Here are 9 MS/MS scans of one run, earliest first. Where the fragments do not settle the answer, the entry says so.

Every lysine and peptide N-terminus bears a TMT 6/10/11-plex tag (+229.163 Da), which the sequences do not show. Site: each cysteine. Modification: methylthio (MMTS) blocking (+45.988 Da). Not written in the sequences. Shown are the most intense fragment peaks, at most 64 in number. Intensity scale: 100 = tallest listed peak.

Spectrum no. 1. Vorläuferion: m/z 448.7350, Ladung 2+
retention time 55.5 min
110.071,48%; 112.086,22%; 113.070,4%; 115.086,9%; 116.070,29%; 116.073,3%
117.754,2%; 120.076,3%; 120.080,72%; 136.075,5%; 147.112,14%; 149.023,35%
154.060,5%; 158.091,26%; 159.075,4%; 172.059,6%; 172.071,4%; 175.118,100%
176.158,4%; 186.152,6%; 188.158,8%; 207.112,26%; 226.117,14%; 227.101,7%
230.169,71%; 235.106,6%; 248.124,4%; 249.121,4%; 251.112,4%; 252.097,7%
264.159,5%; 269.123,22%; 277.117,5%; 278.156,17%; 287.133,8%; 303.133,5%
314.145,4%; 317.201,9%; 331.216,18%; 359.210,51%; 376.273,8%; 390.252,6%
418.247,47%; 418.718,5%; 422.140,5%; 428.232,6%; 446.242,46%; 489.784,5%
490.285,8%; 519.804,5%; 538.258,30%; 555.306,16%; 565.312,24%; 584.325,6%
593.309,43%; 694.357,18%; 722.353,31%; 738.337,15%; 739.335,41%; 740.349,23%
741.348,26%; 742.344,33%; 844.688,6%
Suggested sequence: unknown

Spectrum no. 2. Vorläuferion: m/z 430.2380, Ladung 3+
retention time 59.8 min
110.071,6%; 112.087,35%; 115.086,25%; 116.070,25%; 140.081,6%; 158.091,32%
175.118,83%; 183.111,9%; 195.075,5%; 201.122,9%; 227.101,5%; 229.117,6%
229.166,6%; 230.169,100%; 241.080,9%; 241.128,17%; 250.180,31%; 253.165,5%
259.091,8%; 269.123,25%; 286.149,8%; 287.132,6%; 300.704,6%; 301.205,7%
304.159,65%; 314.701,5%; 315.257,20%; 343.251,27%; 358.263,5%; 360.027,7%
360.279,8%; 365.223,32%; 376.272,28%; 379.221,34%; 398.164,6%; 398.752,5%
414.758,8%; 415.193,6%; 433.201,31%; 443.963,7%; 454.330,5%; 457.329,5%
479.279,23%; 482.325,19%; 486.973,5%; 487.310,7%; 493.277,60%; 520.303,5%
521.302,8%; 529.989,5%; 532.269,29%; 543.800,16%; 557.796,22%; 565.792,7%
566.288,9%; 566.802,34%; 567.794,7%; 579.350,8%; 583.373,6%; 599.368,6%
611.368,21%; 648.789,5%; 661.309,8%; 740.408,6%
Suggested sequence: no confident match

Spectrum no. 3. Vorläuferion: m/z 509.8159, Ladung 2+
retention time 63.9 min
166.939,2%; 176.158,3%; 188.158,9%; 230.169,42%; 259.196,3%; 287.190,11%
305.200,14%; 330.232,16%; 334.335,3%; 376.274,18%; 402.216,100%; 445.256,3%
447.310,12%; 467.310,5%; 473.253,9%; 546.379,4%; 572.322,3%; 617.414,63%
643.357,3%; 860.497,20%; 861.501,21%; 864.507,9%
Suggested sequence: no confident match

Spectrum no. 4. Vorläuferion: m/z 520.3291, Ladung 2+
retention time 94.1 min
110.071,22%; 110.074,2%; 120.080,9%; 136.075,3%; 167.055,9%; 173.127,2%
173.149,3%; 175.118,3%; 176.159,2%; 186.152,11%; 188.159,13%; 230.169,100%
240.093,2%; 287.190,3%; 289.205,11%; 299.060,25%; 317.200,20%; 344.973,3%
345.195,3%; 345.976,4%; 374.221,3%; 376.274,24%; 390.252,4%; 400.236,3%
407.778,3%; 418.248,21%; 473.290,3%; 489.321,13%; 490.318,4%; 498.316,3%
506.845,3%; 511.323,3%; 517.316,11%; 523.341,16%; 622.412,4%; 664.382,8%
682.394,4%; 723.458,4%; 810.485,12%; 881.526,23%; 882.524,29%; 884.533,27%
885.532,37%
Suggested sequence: not identified

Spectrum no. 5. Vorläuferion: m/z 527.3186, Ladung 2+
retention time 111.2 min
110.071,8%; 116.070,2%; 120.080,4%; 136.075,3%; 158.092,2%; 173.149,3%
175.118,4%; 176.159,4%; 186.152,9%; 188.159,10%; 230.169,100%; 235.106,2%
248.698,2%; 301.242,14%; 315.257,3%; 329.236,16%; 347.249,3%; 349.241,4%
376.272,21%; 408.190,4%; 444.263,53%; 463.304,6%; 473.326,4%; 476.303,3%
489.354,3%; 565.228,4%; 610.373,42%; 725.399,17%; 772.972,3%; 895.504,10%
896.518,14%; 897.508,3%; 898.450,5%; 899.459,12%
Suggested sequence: no confident match

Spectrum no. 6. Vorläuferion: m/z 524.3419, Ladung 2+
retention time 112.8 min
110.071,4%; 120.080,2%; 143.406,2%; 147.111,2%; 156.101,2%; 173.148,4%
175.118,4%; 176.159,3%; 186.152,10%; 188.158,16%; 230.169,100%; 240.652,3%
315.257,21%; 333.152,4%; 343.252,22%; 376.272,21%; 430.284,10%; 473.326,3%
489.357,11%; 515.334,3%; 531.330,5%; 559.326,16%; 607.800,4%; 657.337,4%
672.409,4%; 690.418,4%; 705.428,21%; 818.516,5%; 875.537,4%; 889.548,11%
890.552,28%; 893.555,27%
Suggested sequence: no confident match

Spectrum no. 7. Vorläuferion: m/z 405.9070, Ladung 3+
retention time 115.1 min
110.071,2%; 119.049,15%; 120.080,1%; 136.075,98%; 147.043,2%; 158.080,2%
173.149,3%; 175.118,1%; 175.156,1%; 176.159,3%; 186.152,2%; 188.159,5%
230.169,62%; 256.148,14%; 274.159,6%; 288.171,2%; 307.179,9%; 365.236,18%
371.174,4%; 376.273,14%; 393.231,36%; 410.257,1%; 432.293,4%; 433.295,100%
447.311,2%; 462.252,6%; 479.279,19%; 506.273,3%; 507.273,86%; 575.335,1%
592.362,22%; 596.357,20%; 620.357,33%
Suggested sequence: unknown

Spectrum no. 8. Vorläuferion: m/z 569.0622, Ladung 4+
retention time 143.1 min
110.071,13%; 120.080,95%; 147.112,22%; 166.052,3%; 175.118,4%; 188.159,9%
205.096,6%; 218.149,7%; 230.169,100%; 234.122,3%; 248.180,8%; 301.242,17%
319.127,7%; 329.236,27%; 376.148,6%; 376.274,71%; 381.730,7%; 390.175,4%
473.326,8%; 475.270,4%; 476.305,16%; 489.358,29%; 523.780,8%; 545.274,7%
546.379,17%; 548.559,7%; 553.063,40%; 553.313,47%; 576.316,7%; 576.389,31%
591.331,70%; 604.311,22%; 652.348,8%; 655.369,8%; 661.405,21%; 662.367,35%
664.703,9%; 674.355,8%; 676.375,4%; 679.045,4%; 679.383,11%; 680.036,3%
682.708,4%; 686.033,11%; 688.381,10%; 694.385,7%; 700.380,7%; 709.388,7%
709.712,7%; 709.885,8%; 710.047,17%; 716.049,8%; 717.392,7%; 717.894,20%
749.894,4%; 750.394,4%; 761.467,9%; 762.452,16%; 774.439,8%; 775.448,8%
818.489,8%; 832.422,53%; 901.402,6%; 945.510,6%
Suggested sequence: not identified

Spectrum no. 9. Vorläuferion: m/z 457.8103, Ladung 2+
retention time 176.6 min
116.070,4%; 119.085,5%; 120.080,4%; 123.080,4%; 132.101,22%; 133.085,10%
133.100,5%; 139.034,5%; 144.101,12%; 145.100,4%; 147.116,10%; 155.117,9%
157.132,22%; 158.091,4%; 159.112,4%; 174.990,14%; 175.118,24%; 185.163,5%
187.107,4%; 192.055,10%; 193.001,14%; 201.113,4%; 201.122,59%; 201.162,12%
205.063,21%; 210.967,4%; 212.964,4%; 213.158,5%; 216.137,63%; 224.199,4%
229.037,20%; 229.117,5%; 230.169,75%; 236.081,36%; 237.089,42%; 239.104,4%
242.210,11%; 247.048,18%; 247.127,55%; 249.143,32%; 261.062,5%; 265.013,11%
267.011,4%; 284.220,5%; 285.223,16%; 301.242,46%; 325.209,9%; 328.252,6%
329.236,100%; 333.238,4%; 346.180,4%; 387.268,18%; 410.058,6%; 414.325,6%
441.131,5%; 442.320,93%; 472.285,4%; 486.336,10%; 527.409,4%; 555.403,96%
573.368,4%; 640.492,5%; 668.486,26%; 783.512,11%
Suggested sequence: no reliable match

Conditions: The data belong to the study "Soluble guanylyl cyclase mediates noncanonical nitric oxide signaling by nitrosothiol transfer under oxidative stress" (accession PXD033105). The study's record names Mus musculus and Rattus norvegicus. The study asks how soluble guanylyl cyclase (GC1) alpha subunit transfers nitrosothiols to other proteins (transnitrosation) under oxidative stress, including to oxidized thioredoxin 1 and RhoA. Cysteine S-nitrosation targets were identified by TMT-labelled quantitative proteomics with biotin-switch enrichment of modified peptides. For digestion, trypsin was used. Data acquired on Q Exactive HF.